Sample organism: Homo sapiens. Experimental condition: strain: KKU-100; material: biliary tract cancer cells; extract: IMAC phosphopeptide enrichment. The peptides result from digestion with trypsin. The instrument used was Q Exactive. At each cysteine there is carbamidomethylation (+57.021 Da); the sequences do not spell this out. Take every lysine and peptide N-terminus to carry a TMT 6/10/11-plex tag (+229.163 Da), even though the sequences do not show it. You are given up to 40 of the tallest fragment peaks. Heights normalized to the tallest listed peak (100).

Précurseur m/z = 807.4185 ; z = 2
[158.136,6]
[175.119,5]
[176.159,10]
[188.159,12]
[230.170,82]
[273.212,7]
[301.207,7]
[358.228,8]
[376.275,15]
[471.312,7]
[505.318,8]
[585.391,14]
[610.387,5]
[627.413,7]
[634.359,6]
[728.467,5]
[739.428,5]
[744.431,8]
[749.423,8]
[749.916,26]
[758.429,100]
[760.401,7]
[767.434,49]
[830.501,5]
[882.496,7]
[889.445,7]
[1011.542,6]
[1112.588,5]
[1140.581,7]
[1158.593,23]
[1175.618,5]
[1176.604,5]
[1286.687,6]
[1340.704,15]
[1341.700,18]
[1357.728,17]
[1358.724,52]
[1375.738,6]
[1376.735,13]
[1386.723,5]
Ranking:
- AGLREGS[+79.9663]EEK (firm, 99%)
Mods: phosphorylation on S7; Molecular formula: C59[13C]8H115N16[15N]2O25P; Monoisotopic mass: 1612.8227 Da; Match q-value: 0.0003; Protein match: Band 4.1-like protein 1 (EPB41L1, Q9H4G0); Residues the ladder does not order: E5-S7
Assigned peaks: 376.28 is y1 +K; 505.32 is y2 +E; 634.36 is y3 +E; 301.21 is b1 +A; 358.23 is b2 +G; 471.31 is b3 +L; 627.41 is b4 +R; 760.40 is y5-H3PO4; 889.45 is y6-H3PO4; 610.39 is b4-NH3; 739.43 is b5-NH3; 882.50 is b7-H3PO4; 1011.54 is b8-H3PO4; 1140.58 is b9-H3PO4; 273.21 is a1; 758.43 is parent-H3PO4++; 230.17 is whole tag